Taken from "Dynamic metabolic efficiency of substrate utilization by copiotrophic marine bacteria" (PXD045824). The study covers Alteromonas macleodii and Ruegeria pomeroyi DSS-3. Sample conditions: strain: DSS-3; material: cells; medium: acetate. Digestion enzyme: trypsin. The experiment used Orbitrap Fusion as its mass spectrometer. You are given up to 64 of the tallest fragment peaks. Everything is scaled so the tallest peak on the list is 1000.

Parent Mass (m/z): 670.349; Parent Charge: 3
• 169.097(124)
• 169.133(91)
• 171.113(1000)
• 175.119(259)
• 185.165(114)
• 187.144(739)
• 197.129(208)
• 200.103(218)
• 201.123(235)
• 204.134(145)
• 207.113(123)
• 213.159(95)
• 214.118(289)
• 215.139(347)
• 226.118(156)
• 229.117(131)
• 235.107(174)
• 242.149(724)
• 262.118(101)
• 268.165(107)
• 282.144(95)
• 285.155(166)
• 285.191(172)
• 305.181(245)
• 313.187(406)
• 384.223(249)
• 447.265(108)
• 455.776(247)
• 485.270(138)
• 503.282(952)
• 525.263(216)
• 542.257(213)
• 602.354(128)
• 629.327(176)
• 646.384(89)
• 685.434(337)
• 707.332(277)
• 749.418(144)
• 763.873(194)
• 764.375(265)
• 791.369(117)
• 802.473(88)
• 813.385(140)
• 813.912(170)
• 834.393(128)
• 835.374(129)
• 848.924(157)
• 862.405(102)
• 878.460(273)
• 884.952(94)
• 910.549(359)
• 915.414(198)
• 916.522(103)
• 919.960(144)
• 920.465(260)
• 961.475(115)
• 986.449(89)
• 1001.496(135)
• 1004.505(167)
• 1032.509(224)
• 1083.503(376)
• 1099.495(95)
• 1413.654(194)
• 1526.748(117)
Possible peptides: no confident match
Precursor neutral mass: 2008.025 Da